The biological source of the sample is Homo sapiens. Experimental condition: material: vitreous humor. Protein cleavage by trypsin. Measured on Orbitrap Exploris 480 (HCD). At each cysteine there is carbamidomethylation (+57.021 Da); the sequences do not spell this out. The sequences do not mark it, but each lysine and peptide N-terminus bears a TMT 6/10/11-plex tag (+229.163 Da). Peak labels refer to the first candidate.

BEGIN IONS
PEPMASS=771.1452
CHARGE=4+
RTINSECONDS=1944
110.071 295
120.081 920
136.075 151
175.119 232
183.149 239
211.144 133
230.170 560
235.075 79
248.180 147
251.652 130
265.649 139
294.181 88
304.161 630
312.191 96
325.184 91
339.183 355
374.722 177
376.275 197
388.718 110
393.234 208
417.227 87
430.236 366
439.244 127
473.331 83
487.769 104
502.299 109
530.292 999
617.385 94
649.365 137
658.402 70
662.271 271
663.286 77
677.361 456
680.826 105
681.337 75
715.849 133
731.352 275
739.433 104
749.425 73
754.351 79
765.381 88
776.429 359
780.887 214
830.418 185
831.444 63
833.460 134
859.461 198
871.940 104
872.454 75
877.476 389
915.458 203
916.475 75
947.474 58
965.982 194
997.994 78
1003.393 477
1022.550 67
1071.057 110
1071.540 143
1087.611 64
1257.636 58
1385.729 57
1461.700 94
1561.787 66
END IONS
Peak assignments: 175.12 = y1 +R, 304.16 = y2 +E, 662.27 = y5 +NED, 1003.39 = y8 +PED, 680.83 = y9(2+) +K, 1461.70 = y10 +T, 731.35 = y10(2+), 780.89 = y11(2+) +V, 830.42 = y12(2+) +V, 393.23 = b1 +Y, 530.29 = b2 +H, 265.65 = b2(2+), 677.36 = b3 +F, 339.18 = b3(2+), 776.43 = b4 +V, 388.72 = b4(2+), 877.48 = b5 +T, 439.24 = b5(2+), 487.77 = b6(2+) +P, 1087.61 = b7 +L, 859.46 = b5-H2O, 430.24 = b5-H2O(2+), 502.30 = a2, 649.37 = a3, 183.15 = internal PL-CO, 211.14 = internal PL, 235.08 = internal SM(ox), 294.18 = internal TPL-H2O, 312.19 = internal TPL, 110.07 = imm. H, 120.08 = imm. F, 136.08 = imm. Y, 230.17 = tag ion
Peptide matches:
1) YHFVTPLTSM(ox)VVTKPEDNEDER: confident
PTMs: oxidation on M10; Elemental formula: C130[13C]8H215N31[15N]2O44S; Mass error: -0.4 ppm; Matched intensity: 74%; From protein: Inter-alpha-trypsin inhibitor heavy chain H3 (ITIH3, Q06033); Location: 592-613; Protein's organism: Homo sapiens; Observed mass: 3080.552 Da; Residues whose order the peaks leave open: T8-M10, P15-D17, N18-D20